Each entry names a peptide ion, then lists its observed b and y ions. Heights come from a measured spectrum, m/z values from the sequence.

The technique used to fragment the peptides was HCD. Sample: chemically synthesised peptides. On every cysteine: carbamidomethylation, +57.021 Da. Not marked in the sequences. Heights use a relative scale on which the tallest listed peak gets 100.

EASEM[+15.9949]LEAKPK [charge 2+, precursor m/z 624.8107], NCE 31
1048.534/23 [y9]
961.502/16 [y8]
832.460/22 [y7]
685.424/40 [y6]
572.340/33 [y5]
560.289/15 [y10^2]
524.771/61 [y9^2]
481.255/17 [y8^2]
443.298/35 [y4]
244.166/100 [y2]
201.087/27 [b2]
147.113/47 [y1]

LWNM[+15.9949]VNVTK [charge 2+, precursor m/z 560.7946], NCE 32
1007.498/15 [y8]
873.429/1 [b7]
821.419/100 [y7]
774.360/1 [b6]
707.376/18 [y6]
660.317/1 [b5]
561.249/2 [b4]
560.340/23 [y5]
504.253/12 [y8^2]
461.272/20 [y4]
414.214/7 [b3]
411.213/3 [y7^2]
347.229/7 [y3]
300.171/35 [b2]
248.160/19 [y2]
147.113/11 [y1]

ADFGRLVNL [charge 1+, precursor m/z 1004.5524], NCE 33
933.515/1 [y8]
873.458/5 [b8]
818.488/100 [y7]
759.415/4 [b7]
671.420/2 [y6]
660.346/3 [b6]
614.398/1 [y5]
547.262/10 [b5]
458.297/1 [y4]
391.161/2 [b4]
345.213/1 [y3]
334.140/2 [b3]
246.145/2 [y2]
187.071/1 [b2]

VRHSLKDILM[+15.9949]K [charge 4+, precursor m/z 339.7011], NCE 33
836.474/16 [b7]
593.352/35 [b5]
480.268/29 [b4]
475.283/12 [b8^2]
418.741/67 [b7^2]
407.232/19 [y3]
393.236/18 [b3]
294.148/46 [y2]
279.496/24 [b7^3]
256.177/32 [b2]
240.638/13 [b4^2]
147.113/100 [y1]